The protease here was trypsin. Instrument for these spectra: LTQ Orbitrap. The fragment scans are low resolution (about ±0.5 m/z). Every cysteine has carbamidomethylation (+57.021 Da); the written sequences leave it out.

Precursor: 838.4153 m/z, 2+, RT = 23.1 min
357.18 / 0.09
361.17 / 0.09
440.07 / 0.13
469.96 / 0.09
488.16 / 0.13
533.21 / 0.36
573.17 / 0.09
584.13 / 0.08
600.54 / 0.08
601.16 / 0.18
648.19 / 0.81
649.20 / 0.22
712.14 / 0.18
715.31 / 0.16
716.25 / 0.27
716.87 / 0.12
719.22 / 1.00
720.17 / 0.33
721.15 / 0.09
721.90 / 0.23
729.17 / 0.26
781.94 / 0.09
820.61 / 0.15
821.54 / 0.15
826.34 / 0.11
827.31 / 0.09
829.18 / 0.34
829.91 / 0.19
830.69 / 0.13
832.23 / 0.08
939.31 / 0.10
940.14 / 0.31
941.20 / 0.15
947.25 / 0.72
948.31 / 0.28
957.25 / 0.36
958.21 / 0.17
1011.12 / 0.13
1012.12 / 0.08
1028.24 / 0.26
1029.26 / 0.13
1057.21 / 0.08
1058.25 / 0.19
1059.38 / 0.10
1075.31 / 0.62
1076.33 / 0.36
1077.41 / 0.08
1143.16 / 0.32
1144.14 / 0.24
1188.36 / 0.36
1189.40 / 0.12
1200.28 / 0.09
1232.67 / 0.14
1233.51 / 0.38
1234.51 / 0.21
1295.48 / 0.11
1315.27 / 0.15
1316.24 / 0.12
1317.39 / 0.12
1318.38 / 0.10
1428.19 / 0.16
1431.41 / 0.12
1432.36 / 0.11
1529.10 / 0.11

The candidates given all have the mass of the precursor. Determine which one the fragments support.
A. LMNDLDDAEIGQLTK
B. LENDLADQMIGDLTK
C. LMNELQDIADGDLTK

Candidate C. Matched b and y ion counts: 8 for A, 9 for B and 21 for C.

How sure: 99%
Peak assignments: 361.17 (y3), 469.96 (b4-H2O), 488.16 (b4), 533.21 (y5), 573.17 (a5), 584.13 (b5-NH3), 601.16 (b5), 648.19 (y6), 649.20 (y6+i), 712.14 (b6-NH3), 716.25 (y13²⁺), 719.22 (y7), 720.17 (y7+i), 729.17 (b6), 781.94 (y14²⁺), 829.18 (precursor-H2O²⁺), 832.23 (y8), 939.31 (b8-H2O), 947.25 (y9), 948.31 (y9+i), 957.25 (b8), 958.21 (b8+i), 1028.24 (b9), 1029.26 (b9+i), 1058.25 (y10-NH3), 1059.38 (y10-NH3+i), 1075.31 (y10), 1076.33 (y10+i), 1143.16 (b10), 1144.14 (b10+i), 1188.36 (y11), 1189.40 (y11+i), 1200.28 (b11), 1315.27 (b12), 1316.24 (b12+i), 1431.41 (y13), 1432.36 (y13+i)